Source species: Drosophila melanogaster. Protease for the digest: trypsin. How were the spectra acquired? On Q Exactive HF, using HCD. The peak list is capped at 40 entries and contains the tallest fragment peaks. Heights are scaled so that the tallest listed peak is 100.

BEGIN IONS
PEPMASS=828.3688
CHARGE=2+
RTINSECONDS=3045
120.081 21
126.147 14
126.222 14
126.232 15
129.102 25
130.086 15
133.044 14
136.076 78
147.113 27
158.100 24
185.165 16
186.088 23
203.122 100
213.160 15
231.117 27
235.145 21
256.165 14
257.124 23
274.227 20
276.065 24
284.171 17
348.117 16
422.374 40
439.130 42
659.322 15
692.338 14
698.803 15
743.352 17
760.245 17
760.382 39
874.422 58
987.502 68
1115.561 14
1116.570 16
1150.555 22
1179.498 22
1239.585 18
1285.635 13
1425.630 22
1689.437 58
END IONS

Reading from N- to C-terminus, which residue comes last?
Lysine, written K.

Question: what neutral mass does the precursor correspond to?
Neutral mass: 1654.723 Da; formula: (m/z − 1.00728) × 2.

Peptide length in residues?
Number of residues: 13.

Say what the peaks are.
147.11 y1 +K
284.17 y2 +H
659.32 y5 +FNN
760.38 y6 +T
874.42 y7 +N
987.50 y8 +L
1150.56 y9 +Y
1425.63 y11 +DC(+57.02)
231.12 b2 +MV
129.10 y1-H2O
130.09 y1-NH3
743.35 y6-NH3
203.12 a2
276.07 internal DC(+57.02)
439.13 internal DC(+57.02)Y
120.08 immonium F
133.04 immonium C(cam)
136.08 immonium Y

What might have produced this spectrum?
MVDC(+57.02)YLNTFNNHK - 99%

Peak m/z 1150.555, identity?
That peak, m/z 1150.555, is y9: the last 9 residues (YLNTFNNHK), charge 1+.

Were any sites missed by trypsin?
No.

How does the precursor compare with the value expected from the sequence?
Calculated m/z 828.3689 implies an error of -0.1 ppm.